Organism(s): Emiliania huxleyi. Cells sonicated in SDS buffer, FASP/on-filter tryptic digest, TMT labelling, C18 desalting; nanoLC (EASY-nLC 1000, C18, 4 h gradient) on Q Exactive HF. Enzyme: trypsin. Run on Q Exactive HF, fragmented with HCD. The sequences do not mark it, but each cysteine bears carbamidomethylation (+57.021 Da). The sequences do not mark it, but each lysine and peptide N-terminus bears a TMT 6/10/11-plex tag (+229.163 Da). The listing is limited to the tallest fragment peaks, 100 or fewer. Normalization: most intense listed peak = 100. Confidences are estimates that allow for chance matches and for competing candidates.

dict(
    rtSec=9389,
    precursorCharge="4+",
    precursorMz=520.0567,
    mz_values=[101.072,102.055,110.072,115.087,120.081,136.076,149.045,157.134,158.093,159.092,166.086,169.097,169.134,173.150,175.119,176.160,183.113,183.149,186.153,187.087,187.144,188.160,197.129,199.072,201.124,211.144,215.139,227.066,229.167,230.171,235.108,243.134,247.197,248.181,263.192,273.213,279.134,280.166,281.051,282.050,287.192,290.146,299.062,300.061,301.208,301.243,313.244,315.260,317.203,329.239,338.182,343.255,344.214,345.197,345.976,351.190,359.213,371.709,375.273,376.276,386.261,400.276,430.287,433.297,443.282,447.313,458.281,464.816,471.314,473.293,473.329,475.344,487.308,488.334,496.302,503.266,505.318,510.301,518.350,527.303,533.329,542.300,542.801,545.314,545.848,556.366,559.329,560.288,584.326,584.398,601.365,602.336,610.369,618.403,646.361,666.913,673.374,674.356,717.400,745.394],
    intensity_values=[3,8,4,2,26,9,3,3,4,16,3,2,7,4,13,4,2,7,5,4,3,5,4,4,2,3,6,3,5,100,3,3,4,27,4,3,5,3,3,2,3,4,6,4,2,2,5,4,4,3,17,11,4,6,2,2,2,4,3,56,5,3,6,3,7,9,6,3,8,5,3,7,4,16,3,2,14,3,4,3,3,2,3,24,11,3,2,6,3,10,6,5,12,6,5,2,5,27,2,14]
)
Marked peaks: y1 +K 376.276, y2 +E 505.318, y3 +L 618.403, y4++ +K 488.334, y5++ +D 545.848, y6++ +E 610.369, y7++ +L 666.913, b1 +L 343.255, b2 +S 430.287, b3 +D 545.314, b4 +E 674.356, b5 +A 745.394, y2-H2O 487.308, b3-H2O 527.303, a1 315.260, a4 646.361, a5 717.400, int EDK-H2O 584.326, int EDK 602.336, immonium E 102.055, intact tag 230.171
Shortlist:
#1 LSDEALEDKLEK - 0.99
Bonds covered: 11 of 11
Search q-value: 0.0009
Neutral mass: 2076.198 Da
Order not shown by the fragments: none